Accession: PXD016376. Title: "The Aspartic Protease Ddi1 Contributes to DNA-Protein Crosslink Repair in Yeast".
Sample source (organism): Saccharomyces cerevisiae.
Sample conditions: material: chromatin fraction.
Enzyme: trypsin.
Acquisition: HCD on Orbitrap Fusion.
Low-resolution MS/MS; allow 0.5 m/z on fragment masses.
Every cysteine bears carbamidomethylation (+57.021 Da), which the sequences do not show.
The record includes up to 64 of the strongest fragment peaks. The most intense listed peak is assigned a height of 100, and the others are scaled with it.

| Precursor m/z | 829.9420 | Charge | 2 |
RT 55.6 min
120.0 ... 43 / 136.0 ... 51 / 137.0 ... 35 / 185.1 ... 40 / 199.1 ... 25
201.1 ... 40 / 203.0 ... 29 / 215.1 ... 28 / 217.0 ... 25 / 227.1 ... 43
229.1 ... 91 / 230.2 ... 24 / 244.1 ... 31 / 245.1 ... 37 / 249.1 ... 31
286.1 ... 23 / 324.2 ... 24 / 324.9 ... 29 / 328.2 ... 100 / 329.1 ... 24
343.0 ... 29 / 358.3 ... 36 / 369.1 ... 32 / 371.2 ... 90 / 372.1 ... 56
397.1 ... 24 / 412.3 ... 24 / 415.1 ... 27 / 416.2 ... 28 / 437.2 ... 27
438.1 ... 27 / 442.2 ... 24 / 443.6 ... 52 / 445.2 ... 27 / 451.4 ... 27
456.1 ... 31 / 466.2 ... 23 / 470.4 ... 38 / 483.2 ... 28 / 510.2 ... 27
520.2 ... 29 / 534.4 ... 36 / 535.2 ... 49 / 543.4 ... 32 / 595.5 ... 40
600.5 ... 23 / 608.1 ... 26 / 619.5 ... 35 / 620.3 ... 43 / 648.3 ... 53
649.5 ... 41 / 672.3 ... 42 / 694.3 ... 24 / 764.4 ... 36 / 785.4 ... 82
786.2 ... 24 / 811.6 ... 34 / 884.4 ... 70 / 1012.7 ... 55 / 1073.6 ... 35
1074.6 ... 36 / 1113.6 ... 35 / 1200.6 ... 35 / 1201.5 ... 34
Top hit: IDVMSTQVIESSITK(+8) (99%)
Chemical formula: C64[13C]6H123N15[15N]2O26S | Mass error: +0.4 ppm | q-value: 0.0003 | Protein: Flavin carrier protein 2 (FLC2, P39719) | Location: 118-132 | Organism: Saccharomyces cerevisiae
Assignments:
  369.1 y3 +ITK(+8)
  456.1 y4 +S
  543.4 y5 +S
  672.3 y6 +E
  785.4 y7 +I
  884.4 y8 +V
  1012.7 y9 +Q
  1113.6 y10 +T
  1200.6 y11 +S
  229.1 b2 +ID
  328.2 b3 +V
  201.1 a2
  786.2 y7 13C